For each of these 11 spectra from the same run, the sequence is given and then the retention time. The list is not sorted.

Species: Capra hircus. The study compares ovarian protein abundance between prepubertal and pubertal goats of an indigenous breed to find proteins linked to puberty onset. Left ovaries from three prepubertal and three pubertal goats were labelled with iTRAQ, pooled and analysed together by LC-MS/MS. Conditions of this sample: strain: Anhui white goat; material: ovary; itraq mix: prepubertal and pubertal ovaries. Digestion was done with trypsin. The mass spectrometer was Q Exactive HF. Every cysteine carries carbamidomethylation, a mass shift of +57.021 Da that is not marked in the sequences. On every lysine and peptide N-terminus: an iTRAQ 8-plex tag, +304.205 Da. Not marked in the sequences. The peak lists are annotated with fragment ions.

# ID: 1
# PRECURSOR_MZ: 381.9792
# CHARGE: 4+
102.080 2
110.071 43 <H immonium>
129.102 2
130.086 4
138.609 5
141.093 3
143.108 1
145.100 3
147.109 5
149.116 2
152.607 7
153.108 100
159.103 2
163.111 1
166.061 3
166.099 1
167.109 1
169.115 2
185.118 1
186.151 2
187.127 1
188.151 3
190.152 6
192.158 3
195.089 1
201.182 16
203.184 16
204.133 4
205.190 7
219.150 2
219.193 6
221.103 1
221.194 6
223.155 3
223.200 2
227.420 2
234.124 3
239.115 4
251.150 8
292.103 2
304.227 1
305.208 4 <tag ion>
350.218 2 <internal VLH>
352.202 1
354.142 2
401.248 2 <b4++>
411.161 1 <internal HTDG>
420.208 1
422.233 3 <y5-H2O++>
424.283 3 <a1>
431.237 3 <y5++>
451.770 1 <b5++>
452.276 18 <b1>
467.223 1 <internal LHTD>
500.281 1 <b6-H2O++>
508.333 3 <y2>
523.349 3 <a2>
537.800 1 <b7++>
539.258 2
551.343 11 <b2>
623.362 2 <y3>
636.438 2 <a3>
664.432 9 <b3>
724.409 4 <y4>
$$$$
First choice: FVLHTDGK, firm, 99%
RT (min): 32.9

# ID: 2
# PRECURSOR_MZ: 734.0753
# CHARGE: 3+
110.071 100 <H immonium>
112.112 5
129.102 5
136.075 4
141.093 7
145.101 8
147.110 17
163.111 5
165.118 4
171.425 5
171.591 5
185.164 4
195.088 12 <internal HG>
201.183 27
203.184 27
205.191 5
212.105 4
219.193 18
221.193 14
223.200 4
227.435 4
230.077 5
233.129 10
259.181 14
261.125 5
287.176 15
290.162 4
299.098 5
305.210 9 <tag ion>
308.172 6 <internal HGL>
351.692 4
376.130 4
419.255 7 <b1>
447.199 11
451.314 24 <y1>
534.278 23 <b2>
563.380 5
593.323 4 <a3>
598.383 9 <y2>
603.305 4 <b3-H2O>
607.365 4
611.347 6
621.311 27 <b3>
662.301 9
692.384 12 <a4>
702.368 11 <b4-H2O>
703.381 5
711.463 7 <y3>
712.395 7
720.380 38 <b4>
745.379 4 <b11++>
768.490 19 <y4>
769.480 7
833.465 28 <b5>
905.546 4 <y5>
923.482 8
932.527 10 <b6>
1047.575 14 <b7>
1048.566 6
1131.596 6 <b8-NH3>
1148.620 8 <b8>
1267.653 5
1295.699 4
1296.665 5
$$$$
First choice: NDSVIVDTFHGLFK, firm, 99%
RT (min): 53.6

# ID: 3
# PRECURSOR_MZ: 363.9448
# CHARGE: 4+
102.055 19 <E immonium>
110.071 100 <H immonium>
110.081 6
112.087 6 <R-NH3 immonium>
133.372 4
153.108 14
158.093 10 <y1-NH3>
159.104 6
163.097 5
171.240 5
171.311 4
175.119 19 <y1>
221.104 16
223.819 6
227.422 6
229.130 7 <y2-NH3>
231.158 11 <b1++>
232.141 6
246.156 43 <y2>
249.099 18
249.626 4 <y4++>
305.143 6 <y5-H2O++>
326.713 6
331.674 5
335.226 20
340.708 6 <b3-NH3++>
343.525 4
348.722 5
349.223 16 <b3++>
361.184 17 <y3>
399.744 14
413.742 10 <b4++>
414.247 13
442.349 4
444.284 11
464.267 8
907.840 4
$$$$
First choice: RVHEEHDAR, firm, 99%
RT (min): 11.5

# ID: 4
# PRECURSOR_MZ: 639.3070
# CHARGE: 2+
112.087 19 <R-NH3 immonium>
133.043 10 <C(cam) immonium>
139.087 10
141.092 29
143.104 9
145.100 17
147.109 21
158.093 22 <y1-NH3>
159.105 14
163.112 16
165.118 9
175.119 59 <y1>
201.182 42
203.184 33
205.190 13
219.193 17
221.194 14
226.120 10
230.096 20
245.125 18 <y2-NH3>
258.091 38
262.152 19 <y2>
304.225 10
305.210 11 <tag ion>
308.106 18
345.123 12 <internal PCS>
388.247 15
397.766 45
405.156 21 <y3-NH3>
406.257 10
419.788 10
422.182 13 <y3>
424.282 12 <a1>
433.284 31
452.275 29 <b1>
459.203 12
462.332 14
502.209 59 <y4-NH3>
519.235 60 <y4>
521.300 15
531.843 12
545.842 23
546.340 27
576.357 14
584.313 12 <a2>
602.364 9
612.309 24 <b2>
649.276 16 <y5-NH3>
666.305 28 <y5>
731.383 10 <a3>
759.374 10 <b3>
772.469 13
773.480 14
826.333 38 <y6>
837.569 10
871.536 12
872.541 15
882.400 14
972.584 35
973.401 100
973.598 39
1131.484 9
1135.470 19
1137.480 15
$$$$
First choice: FCFPCSR, firm, 99%
RT (min): 38.9

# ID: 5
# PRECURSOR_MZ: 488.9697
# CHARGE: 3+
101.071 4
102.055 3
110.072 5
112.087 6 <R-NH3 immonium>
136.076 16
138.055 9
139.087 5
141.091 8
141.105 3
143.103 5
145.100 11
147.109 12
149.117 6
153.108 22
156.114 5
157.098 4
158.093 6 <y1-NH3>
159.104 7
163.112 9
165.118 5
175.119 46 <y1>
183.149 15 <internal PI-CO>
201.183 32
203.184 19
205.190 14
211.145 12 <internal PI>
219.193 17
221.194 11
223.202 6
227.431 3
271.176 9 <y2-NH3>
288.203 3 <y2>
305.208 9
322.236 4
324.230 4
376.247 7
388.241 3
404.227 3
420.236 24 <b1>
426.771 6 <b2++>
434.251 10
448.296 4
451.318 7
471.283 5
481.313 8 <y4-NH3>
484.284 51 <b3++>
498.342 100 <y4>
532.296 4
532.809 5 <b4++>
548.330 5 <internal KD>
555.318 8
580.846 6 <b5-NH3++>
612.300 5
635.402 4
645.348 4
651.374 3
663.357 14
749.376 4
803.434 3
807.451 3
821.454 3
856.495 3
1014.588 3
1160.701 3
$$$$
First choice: DKDPILR, firm, 98%
RT (min): 27.9

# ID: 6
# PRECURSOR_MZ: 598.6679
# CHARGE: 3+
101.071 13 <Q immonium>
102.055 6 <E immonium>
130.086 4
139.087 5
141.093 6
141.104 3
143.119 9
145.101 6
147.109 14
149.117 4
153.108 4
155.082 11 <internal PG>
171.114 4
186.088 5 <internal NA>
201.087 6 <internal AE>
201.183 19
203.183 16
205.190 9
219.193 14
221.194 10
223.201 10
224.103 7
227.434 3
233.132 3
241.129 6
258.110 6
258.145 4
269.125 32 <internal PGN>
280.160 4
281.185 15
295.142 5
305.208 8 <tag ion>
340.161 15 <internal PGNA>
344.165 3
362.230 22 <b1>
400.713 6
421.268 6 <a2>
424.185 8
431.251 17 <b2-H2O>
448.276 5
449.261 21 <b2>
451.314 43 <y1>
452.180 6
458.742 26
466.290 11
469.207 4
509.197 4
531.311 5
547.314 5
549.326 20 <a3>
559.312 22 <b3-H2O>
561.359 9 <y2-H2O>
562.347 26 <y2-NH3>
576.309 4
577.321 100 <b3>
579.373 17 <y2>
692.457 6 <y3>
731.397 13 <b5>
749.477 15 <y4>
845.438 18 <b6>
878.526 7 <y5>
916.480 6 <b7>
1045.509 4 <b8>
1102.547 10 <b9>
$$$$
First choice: GSQPGNAEGLQK, firm, 99%
RT (min): 25.8

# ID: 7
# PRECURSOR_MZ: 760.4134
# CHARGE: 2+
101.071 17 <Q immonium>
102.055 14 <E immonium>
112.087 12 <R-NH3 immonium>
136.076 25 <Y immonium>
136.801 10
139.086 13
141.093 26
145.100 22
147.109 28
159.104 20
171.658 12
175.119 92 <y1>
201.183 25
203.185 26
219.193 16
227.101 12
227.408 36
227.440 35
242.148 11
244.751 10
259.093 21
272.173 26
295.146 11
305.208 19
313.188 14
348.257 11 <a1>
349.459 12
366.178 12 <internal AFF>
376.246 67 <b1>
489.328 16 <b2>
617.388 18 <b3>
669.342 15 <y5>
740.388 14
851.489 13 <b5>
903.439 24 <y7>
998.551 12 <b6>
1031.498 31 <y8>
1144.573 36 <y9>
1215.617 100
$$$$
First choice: ALQYAFFAER, firm, 99%
RT (min): 51.2

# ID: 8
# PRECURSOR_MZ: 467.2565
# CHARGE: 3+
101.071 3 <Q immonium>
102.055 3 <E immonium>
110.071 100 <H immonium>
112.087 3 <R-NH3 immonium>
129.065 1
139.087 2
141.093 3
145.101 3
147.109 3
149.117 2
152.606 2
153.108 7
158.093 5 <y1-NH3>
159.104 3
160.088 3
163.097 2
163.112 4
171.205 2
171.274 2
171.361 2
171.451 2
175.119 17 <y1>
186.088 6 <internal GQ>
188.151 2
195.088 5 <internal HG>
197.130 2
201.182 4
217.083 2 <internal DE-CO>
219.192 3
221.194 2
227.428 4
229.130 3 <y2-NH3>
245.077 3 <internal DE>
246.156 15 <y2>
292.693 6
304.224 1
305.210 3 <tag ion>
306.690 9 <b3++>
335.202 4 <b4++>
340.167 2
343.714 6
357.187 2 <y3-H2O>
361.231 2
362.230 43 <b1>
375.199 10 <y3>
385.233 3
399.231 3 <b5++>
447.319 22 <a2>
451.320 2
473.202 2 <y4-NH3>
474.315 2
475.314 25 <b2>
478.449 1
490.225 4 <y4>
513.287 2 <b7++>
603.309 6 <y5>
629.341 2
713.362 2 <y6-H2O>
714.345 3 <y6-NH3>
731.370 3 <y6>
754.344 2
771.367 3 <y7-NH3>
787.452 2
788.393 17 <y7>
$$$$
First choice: GLHGQLDEAR, firm, 99%
RT (min): 23.8

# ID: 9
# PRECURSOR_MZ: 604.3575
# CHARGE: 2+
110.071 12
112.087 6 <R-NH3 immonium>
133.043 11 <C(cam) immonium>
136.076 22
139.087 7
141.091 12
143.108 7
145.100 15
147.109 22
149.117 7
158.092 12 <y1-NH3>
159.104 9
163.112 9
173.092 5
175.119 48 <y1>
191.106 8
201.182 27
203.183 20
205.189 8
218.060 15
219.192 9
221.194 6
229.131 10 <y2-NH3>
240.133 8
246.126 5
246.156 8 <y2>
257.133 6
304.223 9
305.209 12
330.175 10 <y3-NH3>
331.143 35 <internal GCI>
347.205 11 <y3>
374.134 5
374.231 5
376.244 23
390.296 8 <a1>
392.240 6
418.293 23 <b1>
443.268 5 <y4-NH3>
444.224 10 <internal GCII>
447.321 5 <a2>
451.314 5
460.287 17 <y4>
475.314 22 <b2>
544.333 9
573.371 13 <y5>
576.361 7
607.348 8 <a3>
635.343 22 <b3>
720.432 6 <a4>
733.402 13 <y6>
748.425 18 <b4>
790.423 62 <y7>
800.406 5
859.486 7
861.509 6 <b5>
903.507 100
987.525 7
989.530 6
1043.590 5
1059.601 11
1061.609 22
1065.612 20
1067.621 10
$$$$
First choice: IGCIITAR, firm, 99%
RT (min): 42.7

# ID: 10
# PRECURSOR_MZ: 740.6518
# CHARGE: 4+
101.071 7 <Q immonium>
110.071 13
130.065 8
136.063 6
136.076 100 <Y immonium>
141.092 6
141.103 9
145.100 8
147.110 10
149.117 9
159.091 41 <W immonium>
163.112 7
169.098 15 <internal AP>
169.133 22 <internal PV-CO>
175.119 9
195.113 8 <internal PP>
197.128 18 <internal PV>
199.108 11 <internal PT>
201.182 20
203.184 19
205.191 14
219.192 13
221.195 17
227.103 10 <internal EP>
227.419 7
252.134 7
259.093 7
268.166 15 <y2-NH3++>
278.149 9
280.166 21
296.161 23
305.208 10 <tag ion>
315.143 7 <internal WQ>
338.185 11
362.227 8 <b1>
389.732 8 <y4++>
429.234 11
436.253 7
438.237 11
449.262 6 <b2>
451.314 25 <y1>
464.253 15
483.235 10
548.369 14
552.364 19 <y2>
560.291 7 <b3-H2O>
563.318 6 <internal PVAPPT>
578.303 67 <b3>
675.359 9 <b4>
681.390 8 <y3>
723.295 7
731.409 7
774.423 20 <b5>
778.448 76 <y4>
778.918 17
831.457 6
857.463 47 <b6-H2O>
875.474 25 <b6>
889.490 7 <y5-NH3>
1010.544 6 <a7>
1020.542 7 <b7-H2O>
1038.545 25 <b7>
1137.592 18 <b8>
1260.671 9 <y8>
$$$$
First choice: GSEPVTYVPVAPPTPAWQPETK, firm, 99%
RT (min): 49.5

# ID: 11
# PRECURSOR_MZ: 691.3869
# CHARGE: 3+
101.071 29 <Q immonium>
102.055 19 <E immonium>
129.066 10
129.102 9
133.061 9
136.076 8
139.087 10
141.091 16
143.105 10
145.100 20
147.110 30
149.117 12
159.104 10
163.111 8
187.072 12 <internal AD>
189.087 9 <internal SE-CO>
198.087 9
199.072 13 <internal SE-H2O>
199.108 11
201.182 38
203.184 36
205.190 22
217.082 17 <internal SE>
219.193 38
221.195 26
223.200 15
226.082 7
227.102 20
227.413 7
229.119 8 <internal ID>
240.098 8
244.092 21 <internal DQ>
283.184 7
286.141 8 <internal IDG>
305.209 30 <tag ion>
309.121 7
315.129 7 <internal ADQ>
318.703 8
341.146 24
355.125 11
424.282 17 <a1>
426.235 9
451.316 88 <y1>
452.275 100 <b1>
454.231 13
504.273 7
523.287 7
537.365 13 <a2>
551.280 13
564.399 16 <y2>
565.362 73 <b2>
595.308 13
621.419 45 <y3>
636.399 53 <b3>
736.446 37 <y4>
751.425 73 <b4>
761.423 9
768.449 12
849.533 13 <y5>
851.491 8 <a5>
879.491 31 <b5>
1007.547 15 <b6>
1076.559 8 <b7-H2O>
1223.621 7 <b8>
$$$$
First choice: FLADQQSEIDGLK, firm, 99%
RT (min): 46.5